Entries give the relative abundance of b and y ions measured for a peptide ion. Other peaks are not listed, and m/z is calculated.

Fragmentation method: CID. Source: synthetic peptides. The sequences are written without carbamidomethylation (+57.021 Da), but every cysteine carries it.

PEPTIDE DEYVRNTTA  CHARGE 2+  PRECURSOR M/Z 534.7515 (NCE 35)
191.103 [8](y2)  245.077 [23](b2)  292.150 [1](y3)  331.185 [1](y6++)
389.180 [1](b6++)  406.193 [4](y4)  408.140 [20](b3)  412.717 [18](y7++)
439.704 [6](b7++)  477.238 [1](y8++)  490.228 [100](b8++)  507.209 [22](b4)
562.294 [33](y5)  661.363 [26](y6)  663.310 [8](b5)  777.353 [3](b6)
824.426 [35](y7)  878.400 [21](b7)  953.469 [1](y8)  979.448 [2](b8)

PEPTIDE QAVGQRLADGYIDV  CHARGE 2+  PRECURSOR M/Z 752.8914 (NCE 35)
233.113 [4](y2)  299.171 [4](b3)  346.197 [15](y3)  356.193 [1](b4)
377.222 [1](b7++)  470.254 [1](b9++)  484.251 [1](b5)  498.765 [3](b10++)
509.261 [3](y4)  511.269 [1](y9++)  566.282 [27](y5)  575.299 [1](y10++)
580.296 [53](b11++)  603.809 [4](y11++)  636.838 [64](b12++)  640.353 [7](b6)
653.344 [4](y12++)  681.309 [13](y6)  694.352 [100](b13++)  753.437 [1](b7)
824.474 [24](b8)  865.430 [5](y8)  939.501 [31](b9)  996.522 [6](b10)
1021.531 [5](y9)  1149.590 [2](y10)  1159.585 [39](b11)  1206.611 [14](y11)
1272.670 [6](b12)  1305.680 [6](y12)  1387.696 [1](b13)

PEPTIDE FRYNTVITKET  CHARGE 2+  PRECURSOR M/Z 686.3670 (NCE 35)
249.108 [1](y2)  296.171 [1](y5++)  304.177 [1](b2)  377.203 [6](y3)
391.203 [1](b6++)  447.745 [1](b7++)  453.251 [1](y8++)  467.240 [1](b3)
478.251 [12](y4)  498.269 [1](b8++)  562.317 [3](b9++)  581.283 [2](b4)
591.335 [6](y5)  612.833 [7](y10++)  626.838 [100](b10++)  781.399 [17](b6)
791.451 [1](y7)  894.483 [59](b7)  905.494 [1](y8)  995.531 [32](b8)
1068.557 [1](y9)  1123.626 [15](b9)  1252.668 [1](b10)

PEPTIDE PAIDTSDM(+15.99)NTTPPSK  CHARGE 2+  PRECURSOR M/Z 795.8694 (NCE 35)
234.145 [1](y2)  282.181 [5](b3)  331.198 [8](y3)  372.698 [1](y7++)
397.208 [14](b4)  428.250 [100](y4)  446.216 [1](y8++)  498.256 [3](b5)
529.298 [9](y5)  547.245 [1](y10++)  585.288 [3](b6)  597.769 [1](y11++)
630.346 [4](y6)  655.282 [1](y12++)  700.315 [11](b7)  711.824 [5](y13++)
744.389 [5](y7)  747.343 [1](y14++)  847.350 [2](b8)  891.424 [13](y8)
961.393 [2](b9)  1006.451 [12](y9)  1062.441 [5](b10)  1093.483 [17](y10)
1163.489 [52](b11)  1194.531 [26](y11)  1260.541 [2](b12)  1309.558 [21](y12)
1357.594 [1](b13)  1422.642 [7](y13)  1444.626 [3](b14)  1493.679 [1](y14)

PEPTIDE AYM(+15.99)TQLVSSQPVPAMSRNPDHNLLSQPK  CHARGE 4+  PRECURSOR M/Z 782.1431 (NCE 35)
230.132 [1](y4++)  235.108 [1](b2)  244.166 [1](y2)  312.847 [1](y8+++)
343.216 [1](y6++)  351.189 [1](y9+++)  372.224 [1](y3)  382.143 [5](b3)
383.540 [2](y10+++)  400.237 [1](y7++)  421.554 [2](y11+++)  459.256 [2](y4)
473.588 [3](y12+++)  483.191 [5](b4)  502.599 [1](y13+++)  526.280 [1](y9++)
546.279 [3](y14+++)  572.340 [2](y5)  602.309 [27](y16+++)  611.249 [12](b5)
631.828 [4](y11++)  635.332 [5](y17+++)  667.683 [35](y18+++)  685.424 [3](y6)
710.369 [17](y19+++)  724.333 [38](b6)  739.380 [27](y20+++)  753.395 [5](y13++)
768.390 [96](y21+++)  776.368 [1](b21+++)  799.467 [3](y7)  801.413 [29](y22+++)
814.383 [1](b22+++)  823.402 [22](b7)  839.108 [60](y23+++)  852.077 [3](b23+++)
854.433 [1](y15++)  881.794 [17](y24+++)  889.772 [3](b24+++)  902.960 [100](y16++)
910.434 [10](b8)  915.476 [67](y25+++)  918.783 [2](b25+++)  932.458 [3](b17++)
936.526 [4](y8)  952.494 [9](y17++)  961.469 [6](b26+++)  964.488 [30](y26+++)
989.480 [3](b18++)  993.820 [3](b27+++)  997.466 [4](b9)  1001.020 [83](y18++)
1051.553 [2](y9)  1095.520 [3](b20++)  1108.566 [5](y20++)  1125.525 [7](b10)
1148.606 [1](y10)  1152.082 [8](y21++)  1201.616 [2](y22++)  1222.577 [1](b11)
1258.158 [3](y23++)  1277.613 [1](b23++)  1321.646 [2](b12)  1372.711 [1](y25++)
1377.671 [1](b25++)  1418.698 [2](b13)  1418.750 [2](y12)  1505.782 [1](y13)
1527.760 [1](y27++)

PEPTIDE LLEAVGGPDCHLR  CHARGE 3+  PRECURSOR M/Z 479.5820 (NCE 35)
175.119 [1](y1)  213.135 [4](y3++)  227.175 [17](b2)  288.203 [1](y2)
293.150 [1](y4++)  350.663 [1](y5++)  356.218 [4](b3)  399.190 [2](y6++)
425.262 [1](y3)  427.701 [16](y7++)  456.211 [28](y8++)  505.745 [20](y9++)
526.324 [8](b5)  541.264 [18](y10++)  575.271 [1](b11++)  583.345 [2](b6)
585.293 [1](y4)  605.785 [100](y11++)  631.814 [1](b12++)  640.366 [1](b7)
662.327 [8](y12++)  700.320 [1](y5)  737.419 [1](b8)  797.372 [1](y6)
852.446 [1](b9)  854.394 [1](y7)  911.415 [1](y8)  1010.484 [1](y9)
1012.477 [1](b10)  1081.521 [1](y10)  1149.536 [1](b11)